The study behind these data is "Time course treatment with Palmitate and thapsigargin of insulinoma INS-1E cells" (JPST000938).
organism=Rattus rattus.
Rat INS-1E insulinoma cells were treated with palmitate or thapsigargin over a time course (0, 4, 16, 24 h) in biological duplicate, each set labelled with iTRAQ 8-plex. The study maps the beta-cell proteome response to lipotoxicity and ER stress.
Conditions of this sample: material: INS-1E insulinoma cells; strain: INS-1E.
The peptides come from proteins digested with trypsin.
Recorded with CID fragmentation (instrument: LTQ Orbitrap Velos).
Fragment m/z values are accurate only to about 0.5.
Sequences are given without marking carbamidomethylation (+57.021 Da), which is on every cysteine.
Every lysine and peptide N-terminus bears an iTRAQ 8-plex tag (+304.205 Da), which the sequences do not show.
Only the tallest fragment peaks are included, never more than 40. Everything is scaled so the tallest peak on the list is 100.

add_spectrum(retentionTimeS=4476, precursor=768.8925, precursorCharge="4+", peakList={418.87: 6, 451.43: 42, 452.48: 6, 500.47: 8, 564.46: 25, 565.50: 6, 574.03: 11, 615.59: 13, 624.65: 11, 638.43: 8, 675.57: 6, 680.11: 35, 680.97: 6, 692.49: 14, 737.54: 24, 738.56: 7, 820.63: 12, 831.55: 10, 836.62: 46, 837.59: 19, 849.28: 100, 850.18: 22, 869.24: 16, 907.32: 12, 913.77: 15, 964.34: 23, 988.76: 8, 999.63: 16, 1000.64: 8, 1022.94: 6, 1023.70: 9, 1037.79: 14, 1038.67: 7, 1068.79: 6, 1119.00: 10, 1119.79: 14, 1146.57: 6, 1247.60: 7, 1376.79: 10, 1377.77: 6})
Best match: GFEVVYM(+15.99)TEPIDEYCVQQLK [almost certain]
PTMs: oxidation on M7; Elemental formula: C124[13C]14H214N30[15N]2O42S2; Backbone bonds with an ion: 11 of 19; Observed mass: 3071.541 Da; Order not shown by the fragments: G1-E3, P10-V16
Marked peaks:
451.43 → y1
564.46 → y2
692.49 → y3
820.63 → y4
849.28 → y11++
913.77 → y12++
964.34 → y13++
1037.79 → y14++
1119.00 → y15++
638.43 → b3
737.54 → b4
836.62 → b5
418.87 → b5++
999.63 → b6
500.47 → b6++
1146.57 → b7
574.03 → b7++
1247.60 → b8
624.65 → b8++
1376.79 → b9
675.57 → y3-NH3
907.32 → b13-H2O++
988.76 → b14-H2O++
1068.79 → b15-H2O++
452.48 → y1 M+1
565.50 → y2 M+1
738.56 → b4 M+1
837.59 → b5 M+1
1000.64 → b6 M+1
1377.77 → b9 M+1